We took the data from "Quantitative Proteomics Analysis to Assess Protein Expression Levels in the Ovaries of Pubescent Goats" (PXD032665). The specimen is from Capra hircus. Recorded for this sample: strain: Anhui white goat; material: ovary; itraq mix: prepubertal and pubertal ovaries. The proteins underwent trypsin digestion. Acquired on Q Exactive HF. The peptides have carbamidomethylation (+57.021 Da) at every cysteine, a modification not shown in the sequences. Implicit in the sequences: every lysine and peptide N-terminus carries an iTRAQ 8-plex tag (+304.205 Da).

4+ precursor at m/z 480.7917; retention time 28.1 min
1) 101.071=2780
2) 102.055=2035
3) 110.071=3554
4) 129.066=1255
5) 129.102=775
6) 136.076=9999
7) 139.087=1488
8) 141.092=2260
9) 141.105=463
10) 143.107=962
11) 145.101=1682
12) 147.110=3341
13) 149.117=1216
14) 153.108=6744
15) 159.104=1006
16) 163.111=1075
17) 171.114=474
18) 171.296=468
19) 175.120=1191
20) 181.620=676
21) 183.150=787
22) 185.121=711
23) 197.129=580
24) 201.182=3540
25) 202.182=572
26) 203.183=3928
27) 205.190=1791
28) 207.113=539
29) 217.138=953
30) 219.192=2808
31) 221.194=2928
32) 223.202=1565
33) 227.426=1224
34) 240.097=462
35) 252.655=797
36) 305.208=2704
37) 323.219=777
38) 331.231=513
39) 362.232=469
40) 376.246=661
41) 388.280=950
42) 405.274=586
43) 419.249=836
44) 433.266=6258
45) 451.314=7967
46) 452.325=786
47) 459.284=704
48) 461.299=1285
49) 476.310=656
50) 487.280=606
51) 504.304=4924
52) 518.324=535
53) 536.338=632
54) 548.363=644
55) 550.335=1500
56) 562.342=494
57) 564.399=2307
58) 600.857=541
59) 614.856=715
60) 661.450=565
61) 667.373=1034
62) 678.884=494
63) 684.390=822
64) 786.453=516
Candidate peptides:
#1 QAYKEQIK (probable)
Formula: C66[13C]21H146N21[15N]3O23 | Calculated mass: 1919.1608 Da | Bond coverage: 6 of 7 | Measured neutral mass: 1919.138 Da
Peaks accounted for:
* 451.314 = y(1)
* 564.399 = y(2)
* 433.266 = b(1)
* 504.304 = b(2)
* 550.335 = b(4)²⁺
* 614.856 = b(5)²⁺
* 678.884 = b(6)²⁺
* 487.280 = b(2)-NH3
* 405.274 = a(1)
* 476.310 = a(2)
* 101.071 = Q immonium
* 102.055 = E immonium
* 136.076 = Y immonium
* 305.208 = tag ion